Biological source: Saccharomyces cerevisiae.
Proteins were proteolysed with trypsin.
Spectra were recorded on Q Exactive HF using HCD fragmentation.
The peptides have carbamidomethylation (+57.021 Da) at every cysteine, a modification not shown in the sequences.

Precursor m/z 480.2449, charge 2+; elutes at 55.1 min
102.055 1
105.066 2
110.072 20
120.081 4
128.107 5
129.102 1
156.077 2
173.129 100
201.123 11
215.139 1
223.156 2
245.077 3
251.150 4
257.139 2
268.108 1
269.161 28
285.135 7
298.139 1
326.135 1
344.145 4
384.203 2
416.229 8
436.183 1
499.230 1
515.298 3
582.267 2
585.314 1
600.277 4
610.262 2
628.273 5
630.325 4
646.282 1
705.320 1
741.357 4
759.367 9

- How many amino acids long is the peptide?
  8 residues in total.

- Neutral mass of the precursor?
  Take the m/z, subtract 1.00728, multiply what remains by 2, and you get 958.475 Da.

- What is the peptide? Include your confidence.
  SIEDVFHL (99%)

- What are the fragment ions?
  173.129 a2; 269.161 y2; 110.072 immonium H; 201.123 b2; 759.367 y6; 416.229 y3; 285.135 int. FH; 741.357 y6-H2O; 251.150 y2-H2O; 344.145 int. EDV; 120.081 immonium F; 630.325 y5; 245.077 int. ED; 515.298 y4; 257.139 int. FH-CO; 384.203 int. VFH; 499.230 int. DVFH; 326.135 int. EDV-H2O; 102.055 immonium E

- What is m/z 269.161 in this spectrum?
  Peak at m/z 269.161, assigned y2: the last 2 residues (HL), charge 1+.

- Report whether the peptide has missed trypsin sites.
  None.